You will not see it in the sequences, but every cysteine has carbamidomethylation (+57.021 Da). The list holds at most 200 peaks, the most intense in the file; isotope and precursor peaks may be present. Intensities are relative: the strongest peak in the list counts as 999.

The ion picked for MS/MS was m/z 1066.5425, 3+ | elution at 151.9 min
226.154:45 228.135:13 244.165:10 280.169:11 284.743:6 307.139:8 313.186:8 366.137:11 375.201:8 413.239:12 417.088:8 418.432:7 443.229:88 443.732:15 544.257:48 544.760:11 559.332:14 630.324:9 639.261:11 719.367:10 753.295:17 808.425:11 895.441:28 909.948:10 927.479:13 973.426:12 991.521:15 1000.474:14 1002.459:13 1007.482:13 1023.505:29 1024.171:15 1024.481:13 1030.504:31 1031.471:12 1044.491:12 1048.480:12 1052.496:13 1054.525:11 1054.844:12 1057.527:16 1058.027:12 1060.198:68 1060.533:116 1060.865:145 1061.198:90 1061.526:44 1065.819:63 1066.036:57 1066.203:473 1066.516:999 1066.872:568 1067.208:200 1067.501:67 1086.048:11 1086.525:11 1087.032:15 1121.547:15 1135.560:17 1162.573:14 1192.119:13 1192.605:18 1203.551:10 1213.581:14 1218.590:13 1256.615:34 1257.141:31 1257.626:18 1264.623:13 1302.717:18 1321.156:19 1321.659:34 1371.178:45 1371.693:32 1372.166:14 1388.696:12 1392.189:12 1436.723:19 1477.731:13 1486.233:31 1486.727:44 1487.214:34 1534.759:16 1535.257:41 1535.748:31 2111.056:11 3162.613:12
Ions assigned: y4 559.332, y4²⁺ 280.169, y7²⁺ +NPD 443.229, y8 +D 1000.474, y9²⁺ +S 544.257, y19²⁺ 1086.048, y20²⁺ +V 1135.560, y21²⁺ +L 1192.119, y22²⁺ +E 1256.615, y24²⁺ +TQ 1371.178, y26²⁺ +TE 1486.233, y27²⁺ +P 1534.759, y27³⁺ 1023.505, b2 +KP 226.154, b8 927.479, b22²⁺ 1213.581, y26-NH3²⁺ 1477.731, precursor-H2O³⁺ 1060.198, precursor³⁺ 1066.203, y7²⁺ 13C 443.732, y9²⁺ 13C 544.760, precursor-H2O³⁺ 13C 1060.533, precursor-H2O³⁺ 13C2 1060.865, precursor-H2O³⁺ 13C3 1061.198, y26²⁺ 13C 1486.727, y27²⁺ 13C 1535.257, y27²⁺ 13C2 1535.748
First choice: KPTETQELVQQVLSLATQDSDNPDLRDR at M+1, probability 0.90
PTMs: none
Elemental formula: C133H222N40O51
Monoisotopic mass: 3195.6008 Da
Matched intensity: 35%
Measured neutral mass: 3196.606 Da (M+1 peak)
Order not fixed by the main ion series: T3-E4, T5-Q6, Q10-D19, P23-D24, L25-R28

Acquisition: This sample is of Homo sapiens origin. Sample conditions: material: colon mucosal biopsy (sigmoid colon); clinical group: healthy; treatment: RNAlater; time: 0 min before stabilization; method: label-free nanoLC-MS/MS, Q Exactive Plus, positive HCD. The enzyme used for digestion was trypsin. The spectra were recorded with HCD fragmentation.